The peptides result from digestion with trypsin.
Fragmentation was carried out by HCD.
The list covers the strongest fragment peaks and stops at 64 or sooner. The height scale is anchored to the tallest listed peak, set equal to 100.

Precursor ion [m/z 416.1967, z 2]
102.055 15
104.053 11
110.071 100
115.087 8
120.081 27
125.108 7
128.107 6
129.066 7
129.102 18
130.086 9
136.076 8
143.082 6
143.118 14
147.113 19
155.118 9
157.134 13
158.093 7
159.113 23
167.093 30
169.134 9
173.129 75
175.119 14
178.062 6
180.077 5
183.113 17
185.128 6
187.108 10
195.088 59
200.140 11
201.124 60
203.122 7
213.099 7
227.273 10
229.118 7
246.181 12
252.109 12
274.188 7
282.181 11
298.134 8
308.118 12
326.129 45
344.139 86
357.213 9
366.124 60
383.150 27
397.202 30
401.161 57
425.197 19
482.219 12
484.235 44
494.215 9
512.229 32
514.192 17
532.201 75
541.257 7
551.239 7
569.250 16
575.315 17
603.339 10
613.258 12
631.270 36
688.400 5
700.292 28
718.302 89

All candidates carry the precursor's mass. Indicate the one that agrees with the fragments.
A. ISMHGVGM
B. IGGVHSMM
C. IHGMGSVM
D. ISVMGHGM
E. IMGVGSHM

(D)
b and y ions matched: 3 for A, 1 for B, 1 for C, 6 for D and 1 for E.

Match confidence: almost certain, 99%
Ion assignments: Imm-H = 110.07; y_7 = 718.30; y_3 = 344.14; a_2 = 173.13; y_5 = 532.20; b_2 = 201.12; internal GH = 195.09; y_4 = 401.16; y_3-H2O = 326.13; y_6 = 631.27; internal GH-CO = 167.09; y_7-H2O = 700.29; y_4-H2O = 383.15; internal SV-CO = 159.11; internal VMGH = 425.20; b_2-H2O = 183.11; internal GHG = 252.11; Imm-M = 104.05; b_3-H2O = 282.18; internal SV = 187.11